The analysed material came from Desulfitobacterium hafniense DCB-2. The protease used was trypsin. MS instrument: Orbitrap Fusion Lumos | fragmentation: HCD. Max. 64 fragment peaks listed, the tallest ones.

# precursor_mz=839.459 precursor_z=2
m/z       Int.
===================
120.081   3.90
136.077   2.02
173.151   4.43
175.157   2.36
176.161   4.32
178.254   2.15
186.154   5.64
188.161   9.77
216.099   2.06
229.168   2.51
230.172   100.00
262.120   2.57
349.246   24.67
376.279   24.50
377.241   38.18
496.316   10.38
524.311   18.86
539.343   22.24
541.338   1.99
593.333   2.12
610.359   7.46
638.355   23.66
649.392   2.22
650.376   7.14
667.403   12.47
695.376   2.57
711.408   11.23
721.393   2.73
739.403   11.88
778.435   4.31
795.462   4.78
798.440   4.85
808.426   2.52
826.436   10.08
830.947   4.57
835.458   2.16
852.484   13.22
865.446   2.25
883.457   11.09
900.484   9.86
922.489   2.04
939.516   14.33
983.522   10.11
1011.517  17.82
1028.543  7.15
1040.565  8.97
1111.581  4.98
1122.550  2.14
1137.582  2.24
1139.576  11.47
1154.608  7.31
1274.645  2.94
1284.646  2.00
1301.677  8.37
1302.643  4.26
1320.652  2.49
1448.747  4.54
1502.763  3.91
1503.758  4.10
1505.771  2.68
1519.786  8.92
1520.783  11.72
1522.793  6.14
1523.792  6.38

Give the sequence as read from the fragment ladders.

The precursor m/z of 839.459 at charge 2+ translates to a neutral mass of 1676.903 Da.

Start at 19.018 (water plus a proton) and follow the y series from the C-terminus:
y1 376.279: +357.261 = K(+229.16)
y2 539.343: +163.064 = Y
y3 667.403: +128.060 = Q
y4 795.462: +128.059 = Q
y5 852.484: +57.022 = G
y6 939.516: +87.032 = S
y7 1040.565: +101.049 = T
y8 1154.608: +114.043 = N
y9 1301.677: +147.069 = F
Gap between the last y ion and the whole peptide (MH+): 376.23 = F with the terminal +229.16

b fragments, read from the N-terminus, starting with one proton (1.007):
b1 377.241: +376.234 = F with the terminal +229.16
b2 524.311: +147.070 = F
b3 638.355: +114.044 = N
b4 739.403: +101.048 = T
b5 826.436: +87.033 = S
b6 883.457: +57.021 = G
b7 1011.517: +128.060 = Q
b8 1139.576: +128.059 = Q
b9 1302.643: +163.067 = Y
The gap from the last b ion to the whole peptide (MH+, less water) is 357.26, which corresponds to K(+229.16)

We match the spectrum to (tmt)-FFNTSGQQYK(tmt), calculated mass 1676.893 Da.

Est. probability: 0.99
Ions assigned: 120.081 [imm F] | 136.077 [imm Y] | 216.099 [internal NT] | 230.172 [whole tag] | 262.120 [internal FN] | 349.246 [a1] | 376.279 [y1] | 377.241 [b1] | 496.316 [a2] | 524.311 [b2] | 539.343 [y2] | 610.359 [a3] | 638.355 [b3] | 649.392 [y3-H2O] | 650.376 [y3-NH3] | 667.403 [y3] | 711.408 [a4] | 721.393 [b4-H2O] | 739.403 [b4] | 778.435 [y4-NH3] | 795.462 [y4] | 798.440 [a5] | 808.426 [b5-H2O] | 826.436 [b5] | 830.947 [parent-NH3(2+)] | 835.458 [y5-NH3] | 852.484 [y5] | 865.446 [b6-H2O] | 883.457 [b6] | 922.489 [y6-NH3] | 939.516 [y6] | 983.522 [a7] | 1011.517 [b7] | 1040.565 [y7] | 1111.581 [a8] | 1122.550 [b8-NH3] | 1137.582 [y8-NH3] | 1139.576 [b8] | 1154.608 [y8] | 1274.645 [a9] | 1301.677 [y9] | 1302.643 [b9]